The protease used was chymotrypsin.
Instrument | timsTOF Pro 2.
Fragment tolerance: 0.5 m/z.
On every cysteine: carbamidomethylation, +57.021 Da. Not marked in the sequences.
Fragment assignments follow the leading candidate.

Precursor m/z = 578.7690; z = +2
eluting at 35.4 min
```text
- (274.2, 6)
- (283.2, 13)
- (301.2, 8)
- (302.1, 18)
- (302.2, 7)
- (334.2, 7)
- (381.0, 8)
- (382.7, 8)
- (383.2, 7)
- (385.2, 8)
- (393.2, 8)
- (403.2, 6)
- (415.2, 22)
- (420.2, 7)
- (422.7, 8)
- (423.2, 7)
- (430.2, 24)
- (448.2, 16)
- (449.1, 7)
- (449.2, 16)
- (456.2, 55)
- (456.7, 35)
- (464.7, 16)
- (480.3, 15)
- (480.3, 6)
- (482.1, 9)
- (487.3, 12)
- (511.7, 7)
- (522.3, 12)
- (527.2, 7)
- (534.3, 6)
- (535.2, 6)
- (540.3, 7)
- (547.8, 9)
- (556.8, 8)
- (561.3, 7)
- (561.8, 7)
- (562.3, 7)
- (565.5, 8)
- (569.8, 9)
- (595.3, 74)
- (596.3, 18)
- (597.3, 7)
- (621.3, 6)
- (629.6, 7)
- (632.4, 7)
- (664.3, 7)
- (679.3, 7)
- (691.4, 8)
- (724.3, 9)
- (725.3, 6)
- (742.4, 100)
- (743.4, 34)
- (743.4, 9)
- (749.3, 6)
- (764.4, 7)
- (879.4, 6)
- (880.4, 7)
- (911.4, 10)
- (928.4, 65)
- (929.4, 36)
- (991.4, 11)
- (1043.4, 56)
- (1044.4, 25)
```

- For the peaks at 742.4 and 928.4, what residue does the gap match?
  Gap 186.0: tryptophan (W), residue mass 186.1.

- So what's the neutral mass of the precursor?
  With 1.00728 as the proton mass, (m/z − 1.00728) × 2 = 1155.523 Da.

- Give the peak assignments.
  423.2 [y3 +KEF], 480.3 [y4 +G], 595.3 [y5 +D], 742.4 [y6 +F], 928.4 [y7 +W], 464.7 [y7^2], 1043.4 [y8 +D], 522.3 [y8^2], 415.2 [b3 +IDW], 562.3 [b4 +F], 991.4 [b8], 724.3 [y6-H2O], 911.4 [y7-NH3], 534.3 [a4], 569.8 [precursor-H2O^2], 596.3 [y5+i], 743.4 [y6+i], 929.4 [y7+i], 1044.4 [y8+i]

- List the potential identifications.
  IDWFDGKEF (prob. 0.99)

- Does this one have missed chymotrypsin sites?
  Uncut after W3 and F4; total 2.

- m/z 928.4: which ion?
  What appears at m/z 928.4 is y7, namely the last 7 residues (WFDGKEF), charge 1+.